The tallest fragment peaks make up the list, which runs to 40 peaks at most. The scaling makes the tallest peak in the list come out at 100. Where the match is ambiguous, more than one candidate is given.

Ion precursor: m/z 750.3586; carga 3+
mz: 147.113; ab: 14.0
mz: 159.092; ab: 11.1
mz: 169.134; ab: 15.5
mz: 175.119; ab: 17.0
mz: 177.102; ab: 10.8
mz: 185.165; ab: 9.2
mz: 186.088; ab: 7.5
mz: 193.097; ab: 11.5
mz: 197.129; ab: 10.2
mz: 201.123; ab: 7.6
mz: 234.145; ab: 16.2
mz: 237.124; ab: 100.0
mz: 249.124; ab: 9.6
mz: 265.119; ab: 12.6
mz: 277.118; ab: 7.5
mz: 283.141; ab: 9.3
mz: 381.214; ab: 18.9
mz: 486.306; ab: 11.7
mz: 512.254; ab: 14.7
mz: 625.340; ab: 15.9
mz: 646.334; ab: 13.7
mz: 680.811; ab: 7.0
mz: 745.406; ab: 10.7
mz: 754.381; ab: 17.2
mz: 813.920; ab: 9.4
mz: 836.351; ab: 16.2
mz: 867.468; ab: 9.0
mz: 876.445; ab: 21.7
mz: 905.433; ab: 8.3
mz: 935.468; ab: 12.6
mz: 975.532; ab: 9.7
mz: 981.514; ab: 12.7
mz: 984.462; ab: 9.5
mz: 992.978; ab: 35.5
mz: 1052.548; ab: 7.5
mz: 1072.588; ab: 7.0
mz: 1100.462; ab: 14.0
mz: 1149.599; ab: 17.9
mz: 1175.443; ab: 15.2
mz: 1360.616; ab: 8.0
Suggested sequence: TYDNEGRYTPANLELMFSK
Probability correct: 99%
Could also be: none found
Calculated monoisotopic mass: 2248.0470 Da
Precursor mass error: +3.1 ppm
Bond coverage: 14 of 18
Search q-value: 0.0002
Measured neutral mass: 2248.054 Da
Interpreted peaks:
147.11  y1
234.15  y2
381.21  y3
512.25  y4
625.34  y5
754.38  y6
867.47  y7
981.51  y8
1052.55  y9
1149.60  y10
813.92  y14²⁺
935.47  y16²⁺
992.98  y17²⁺
265.12  b2
836.35  b7
1100.46  b9
984.46  y17-NH3²⁺
237.12  a2
186.09  int AN
283.14  int PAN

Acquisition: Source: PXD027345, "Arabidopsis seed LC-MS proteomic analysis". Source organism: Arabidopsis thaliana. Sample details: strain: Columbia-0; material: germinating seeds; genotype: wild type; extract: total protein, chloroform/methanol precipitation, tryptic digest. Proteins were cut into peptides with trypsin. Acquisition: HCD on Q Exactive HF.